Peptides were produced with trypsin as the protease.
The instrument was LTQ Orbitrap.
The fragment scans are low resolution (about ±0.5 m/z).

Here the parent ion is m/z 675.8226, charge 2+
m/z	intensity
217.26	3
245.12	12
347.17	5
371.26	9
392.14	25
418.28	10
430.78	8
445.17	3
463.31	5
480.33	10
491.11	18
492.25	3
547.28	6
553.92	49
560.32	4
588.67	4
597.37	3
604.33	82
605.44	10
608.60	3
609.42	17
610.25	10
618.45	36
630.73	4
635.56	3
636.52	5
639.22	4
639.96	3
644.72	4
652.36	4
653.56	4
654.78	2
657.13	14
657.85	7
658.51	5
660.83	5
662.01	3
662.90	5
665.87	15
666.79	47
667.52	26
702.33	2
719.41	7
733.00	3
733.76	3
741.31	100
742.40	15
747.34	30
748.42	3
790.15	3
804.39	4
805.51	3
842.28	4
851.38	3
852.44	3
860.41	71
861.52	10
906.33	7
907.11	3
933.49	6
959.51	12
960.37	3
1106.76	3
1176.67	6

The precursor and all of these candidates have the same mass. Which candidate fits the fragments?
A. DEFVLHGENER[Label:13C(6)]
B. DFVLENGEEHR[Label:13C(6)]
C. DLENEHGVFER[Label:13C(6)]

Answer: A
Totals of matched b and y ions: 15 for A, 3 for B and 1 for C.

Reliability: 99%
Explained peaks: 245.12 -> b2 | 371.26 -> b6++ | 392.14 -> b3 | 430.78 -> y7++ | 480.33 -> y8++ | 491.11 -> b4 | 492.25 -> b4 isotope | 553.92 -> y9++ | 604.33 -> b5 | 605.44 -> b5 isotope | 609.42 -> y10-H2O++ | 610.25 -> y5 | 618.45 -> y10++ | 666.79 -> precursor-H2O++ | 741.31 -> b6 | 742.40 -> b6 isotope | 747.34 -> y6 | 748.42 -> y6 isotope | 860.41 -> y7 | 861.52 -> y7 isotope | 959.51 -> y8 | 960.37 -> y8 isotope